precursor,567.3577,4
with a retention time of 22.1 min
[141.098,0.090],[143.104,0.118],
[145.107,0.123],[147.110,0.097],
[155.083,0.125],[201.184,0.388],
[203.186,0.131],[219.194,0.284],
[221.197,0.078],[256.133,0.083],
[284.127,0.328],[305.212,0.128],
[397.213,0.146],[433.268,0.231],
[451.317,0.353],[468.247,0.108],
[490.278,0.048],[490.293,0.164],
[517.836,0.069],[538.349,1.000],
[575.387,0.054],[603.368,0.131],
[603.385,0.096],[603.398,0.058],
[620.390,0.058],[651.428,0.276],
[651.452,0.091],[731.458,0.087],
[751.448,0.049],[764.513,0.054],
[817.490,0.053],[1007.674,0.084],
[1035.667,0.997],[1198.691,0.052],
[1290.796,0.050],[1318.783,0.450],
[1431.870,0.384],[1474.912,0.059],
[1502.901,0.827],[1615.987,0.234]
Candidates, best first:
1) (itraq8)-QGLK(itraq8)PGELAIISK(itraq8) (very strong, 99%)
Precursor mass error: -7.6 ppm
Backbone bonds with an ion: 10 of 12
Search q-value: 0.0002
Neutral mass: 2265.402 Da
Residues whose order the peaks leave open: P5-E7
Annotation: [(538.349, "y2"), (1035.667, "b4"), (1502.901, "b9"), (1318.783, "b7"), (1431.870, "b8"), (451.317, "y1"), (651.428, "y3"), (1615.987, "b10"), (433.268, "b1"), (490.293, "b2"), (603.368, "b3"), (305.212, "tag ion"), (1007.674, "a4"), (1474.912, "a9"), (764.513, "y4"), (1290.796, "a7")]

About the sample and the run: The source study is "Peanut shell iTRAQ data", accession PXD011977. The analysed material came from Arachis hypogaea. Experimental condition: run type: fraction series; material: shell; extract: high-pH reversed-phase peptide fraction; itraq channels: mixed treatment conditions. The proteins had been digested by trypsin. Measured on TripleTOF 5600.